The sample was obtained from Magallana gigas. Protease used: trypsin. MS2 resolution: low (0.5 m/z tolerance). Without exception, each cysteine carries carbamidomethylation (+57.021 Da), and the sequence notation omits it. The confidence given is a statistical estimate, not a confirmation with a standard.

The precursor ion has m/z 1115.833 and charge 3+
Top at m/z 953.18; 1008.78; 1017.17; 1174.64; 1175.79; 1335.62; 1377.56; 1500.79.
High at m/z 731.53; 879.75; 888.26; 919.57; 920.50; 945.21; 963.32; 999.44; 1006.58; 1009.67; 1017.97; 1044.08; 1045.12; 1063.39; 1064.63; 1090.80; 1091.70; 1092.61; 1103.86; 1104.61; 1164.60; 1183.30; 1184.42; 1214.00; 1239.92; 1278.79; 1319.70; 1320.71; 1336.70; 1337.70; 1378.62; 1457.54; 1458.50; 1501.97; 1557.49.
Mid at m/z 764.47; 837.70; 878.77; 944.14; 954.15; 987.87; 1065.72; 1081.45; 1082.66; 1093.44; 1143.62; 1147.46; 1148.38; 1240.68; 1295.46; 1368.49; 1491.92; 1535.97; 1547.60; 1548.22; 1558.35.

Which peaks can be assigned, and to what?
y7: 731.53
y9: 919.57
y10: 1006.58
y11: 1063.39
y12: 1164.60
y14: 1278.79
y15: 1335.62
y17: 1535.97
y20 2+: 953.18
y21 2+: 1017.17
y22 2+: 1090.80
y24 2+: 1183.30
y25 2+: 1239.92
y26 2+: 1319.70
y27 2+: 1377.56
y28 2+: 1457.54
y29 2+: 1500.79
y30 3+: 1044.08
b20 2+: 1091.70
b23 2+: 1214.00
y12-NH3: 1147.46
y20-H2O 2+: 944.14
b10-H2O: 1148.38
b11-H2O: 1295.46
b30-H2O 2+: 1547.60
y22-H2O 2+ or a9: 1081.45

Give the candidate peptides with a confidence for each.
ESESCDCLQGFQMTHSLGGGTGSGMGTLLISK
P(correct): 0.99
Competing matches: none